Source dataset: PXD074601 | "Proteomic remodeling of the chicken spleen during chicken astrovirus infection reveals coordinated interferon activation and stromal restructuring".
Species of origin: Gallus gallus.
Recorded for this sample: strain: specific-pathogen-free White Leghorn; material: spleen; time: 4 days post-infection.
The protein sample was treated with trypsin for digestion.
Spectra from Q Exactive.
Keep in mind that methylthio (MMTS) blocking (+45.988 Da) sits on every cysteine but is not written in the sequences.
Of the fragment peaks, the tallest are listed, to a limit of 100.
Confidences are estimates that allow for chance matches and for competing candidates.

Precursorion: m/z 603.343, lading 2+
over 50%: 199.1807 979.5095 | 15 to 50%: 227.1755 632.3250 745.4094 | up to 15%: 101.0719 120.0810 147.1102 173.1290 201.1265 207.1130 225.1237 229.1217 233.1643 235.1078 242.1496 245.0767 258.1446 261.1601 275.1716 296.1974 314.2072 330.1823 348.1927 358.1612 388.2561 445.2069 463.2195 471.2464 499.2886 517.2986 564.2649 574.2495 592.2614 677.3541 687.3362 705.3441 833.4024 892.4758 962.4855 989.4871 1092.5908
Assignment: LISFLDELQK, confident
Theoretical neutral mass: 1204.6703 Da
From protein: Apolipoprotein A-I (APOA1, P08250)
Protein positions: 252-261
Organism: Gallus gallus
Fragment ions: imm. Q at 101.07, imm. F at 120.08, y1 at 147.11, a2 at 199.18, SF-CO internal at 207.11, b2 at 227.18, FL-CO internal at 233.16, SF internal at 235.11, LQ internal at 242.15, DE internal at 245.08, y2-NH3 at 258.14, FL internal at 261.16, y2 at 275.17, b3-H2O at 296.20, b3 at 314.21, ISF-H2O internal at 330.18, ISF internal at 348.19, LDE internal at 358.16, y3 at 388.26, SFLD internal at 463.22, LDEL internal at 471.25, y4-H2O at 499.29, y4 at 517.30, y5 at 632.33, y6 at 745.41, y7 at 892.48, y8-NH3 at 962.49, y8 at 979.51, y9 at 1092.59